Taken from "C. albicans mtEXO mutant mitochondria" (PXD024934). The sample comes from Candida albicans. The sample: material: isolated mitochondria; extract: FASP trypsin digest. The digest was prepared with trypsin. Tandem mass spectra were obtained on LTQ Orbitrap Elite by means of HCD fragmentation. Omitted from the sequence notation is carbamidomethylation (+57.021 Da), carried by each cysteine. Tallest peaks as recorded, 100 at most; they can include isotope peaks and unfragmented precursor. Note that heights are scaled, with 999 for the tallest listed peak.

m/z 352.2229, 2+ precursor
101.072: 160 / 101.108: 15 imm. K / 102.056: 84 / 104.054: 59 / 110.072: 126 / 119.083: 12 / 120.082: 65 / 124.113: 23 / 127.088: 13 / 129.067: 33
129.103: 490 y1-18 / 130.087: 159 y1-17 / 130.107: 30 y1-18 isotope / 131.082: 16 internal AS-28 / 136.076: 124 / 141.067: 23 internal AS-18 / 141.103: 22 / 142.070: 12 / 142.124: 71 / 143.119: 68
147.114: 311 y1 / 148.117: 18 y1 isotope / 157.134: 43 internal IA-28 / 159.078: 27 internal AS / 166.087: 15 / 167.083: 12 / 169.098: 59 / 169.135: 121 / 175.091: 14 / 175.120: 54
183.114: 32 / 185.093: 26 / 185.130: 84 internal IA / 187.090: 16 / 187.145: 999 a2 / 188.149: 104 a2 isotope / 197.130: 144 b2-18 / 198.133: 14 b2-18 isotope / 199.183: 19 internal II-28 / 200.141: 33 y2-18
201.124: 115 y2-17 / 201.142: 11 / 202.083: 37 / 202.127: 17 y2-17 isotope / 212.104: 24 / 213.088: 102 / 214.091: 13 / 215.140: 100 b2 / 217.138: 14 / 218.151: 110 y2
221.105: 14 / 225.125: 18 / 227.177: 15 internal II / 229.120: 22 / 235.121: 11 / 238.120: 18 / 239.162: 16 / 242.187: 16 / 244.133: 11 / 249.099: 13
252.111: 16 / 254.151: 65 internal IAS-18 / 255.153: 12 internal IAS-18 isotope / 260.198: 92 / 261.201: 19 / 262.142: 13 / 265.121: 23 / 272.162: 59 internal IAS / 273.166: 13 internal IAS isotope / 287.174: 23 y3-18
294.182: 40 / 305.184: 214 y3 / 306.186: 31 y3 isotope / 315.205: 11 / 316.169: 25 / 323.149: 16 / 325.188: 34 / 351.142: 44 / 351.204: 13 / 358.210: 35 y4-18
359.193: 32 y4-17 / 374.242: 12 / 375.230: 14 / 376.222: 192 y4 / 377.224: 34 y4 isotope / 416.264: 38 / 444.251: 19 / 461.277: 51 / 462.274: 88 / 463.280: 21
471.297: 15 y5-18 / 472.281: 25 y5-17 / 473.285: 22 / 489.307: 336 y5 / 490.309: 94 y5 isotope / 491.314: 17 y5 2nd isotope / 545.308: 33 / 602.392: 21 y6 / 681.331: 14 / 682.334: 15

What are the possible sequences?
1. TIIASAK, firm, 99%